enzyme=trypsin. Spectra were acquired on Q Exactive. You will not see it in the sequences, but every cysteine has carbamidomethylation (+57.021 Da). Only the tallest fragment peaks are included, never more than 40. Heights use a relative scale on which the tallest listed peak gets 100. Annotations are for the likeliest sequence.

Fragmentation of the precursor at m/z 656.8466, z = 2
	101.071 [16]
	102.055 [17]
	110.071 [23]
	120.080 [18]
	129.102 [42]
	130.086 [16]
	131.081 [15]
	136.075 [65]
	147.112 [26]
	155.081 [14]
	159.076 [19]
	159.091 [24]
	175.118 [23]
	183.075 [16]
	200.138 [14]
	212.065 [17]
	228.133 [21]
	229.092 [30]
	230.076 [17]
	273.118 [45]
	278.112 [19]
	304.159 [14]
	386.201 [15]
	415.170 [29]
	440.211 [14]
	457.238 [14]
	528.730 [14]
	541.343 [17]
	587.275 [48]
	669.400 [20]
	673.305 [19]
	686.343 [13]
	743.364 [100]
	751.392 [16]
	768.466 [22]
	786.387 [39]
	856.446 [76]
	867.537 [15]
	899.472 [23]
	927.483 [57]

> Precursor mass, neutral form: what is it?
M = (m/z − 1.00728) × 2 = 1311.679 Da.

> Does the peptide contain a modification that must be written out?
No modification to report.

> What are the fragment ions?
102.055,immonium E
131.081,a2
155.081,internal-GP
159.076,b2
175.118,y1
200.138,internal-NL-CO
228.133,internal-NL
273.118,b3
304.159,y2
386.201,b4
440.211,b5-NH3
457.238,b5
587.275,y5
686.343,y6
743.364,y7
856.446,y8
927.483,y9

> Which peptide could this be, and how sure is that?
SANLALGVGPEER
Assignment confidence: confident

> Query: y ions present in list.
y1, y2, y5, y6, y7, y8 and y9.

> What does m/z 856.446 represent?
The annotation at m/z 856.446 is y8, which stands for the last 8 residues (LGVGPEER), charge 1+.

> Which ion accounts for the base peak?
That's y7 at m/z 743.364, in other words the last 7 residues (GVGPEER), charge 1+.

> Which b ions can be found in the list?
b2, b3, b4 and b5.